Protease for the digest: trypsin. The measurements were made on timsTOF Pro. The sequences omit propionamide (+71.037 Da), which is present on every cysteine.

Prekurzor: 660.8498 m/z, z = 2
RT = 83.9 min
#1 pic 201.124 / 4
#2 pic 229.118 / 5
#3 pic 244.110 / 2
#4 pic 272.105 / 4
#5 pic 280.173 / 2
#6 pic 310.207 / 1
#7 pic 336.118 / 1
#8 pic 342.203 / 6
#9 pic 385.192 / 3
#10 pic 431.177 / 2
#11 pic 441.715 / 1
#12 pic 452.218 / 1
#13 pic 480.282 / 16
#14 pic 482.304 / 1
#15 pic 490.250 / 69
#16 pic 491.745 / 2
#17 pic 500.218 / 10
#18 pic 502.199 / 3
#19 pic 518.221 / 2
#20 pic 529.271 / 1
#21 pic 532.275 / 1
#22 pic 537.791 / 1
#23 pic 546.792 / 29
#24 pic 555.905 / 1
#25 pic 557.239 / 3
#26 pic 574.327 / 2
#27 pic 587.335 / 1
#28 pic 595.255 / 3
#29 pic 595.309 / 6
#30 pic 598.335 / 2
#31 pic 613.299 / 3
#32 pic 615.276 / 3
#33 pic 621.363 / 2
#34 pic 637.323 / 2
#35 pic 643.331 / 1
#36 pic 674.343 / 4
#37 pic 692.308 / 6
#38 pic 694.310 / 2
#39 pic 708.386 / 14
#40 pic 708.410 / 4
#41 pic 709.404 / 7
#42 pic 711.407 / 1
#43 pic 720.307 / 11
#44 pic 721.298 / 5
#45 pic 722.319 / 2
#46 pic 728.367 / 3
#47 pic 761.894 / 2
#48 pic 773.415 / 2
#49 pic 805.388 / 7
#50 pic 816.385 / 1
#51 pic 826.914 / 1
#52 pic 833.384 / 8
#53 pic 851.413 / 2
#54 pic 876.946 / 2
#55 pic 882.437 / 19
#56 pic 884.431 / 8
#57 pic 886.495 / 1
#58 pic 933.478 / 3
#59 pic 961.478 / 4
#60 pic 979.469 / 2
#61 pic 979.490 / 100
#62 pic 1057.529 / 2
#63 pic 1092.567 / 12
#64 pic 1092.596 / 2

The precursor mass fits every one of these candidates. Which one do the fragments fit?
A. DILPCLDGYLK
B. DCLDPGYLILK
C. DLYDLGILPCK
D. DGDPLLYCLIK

A, that is, DILPCLDGYLK.

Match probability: 99%
Interpreted peaks: a2 at 201.124; b2 at 229.118; int(PC-CO) at 244.110; int(PC) at 272.105; int(DGY) at 336.118; b3 at 342.203; int(LPC) at 385.192; y7++ at 441.715; y4 at 480.282; y8++ at 490.250; int(PCLD) at 500.218; y9-H2O++ at 537.791; y9++ at 546.792; int(PCLDG) at 557.239; y5 at 595.309; b5 at 613.299; y6 at 708.386; y7 at 882.437; y8-H2O at 961.478; y8 at 979.490; y9 at 1092.567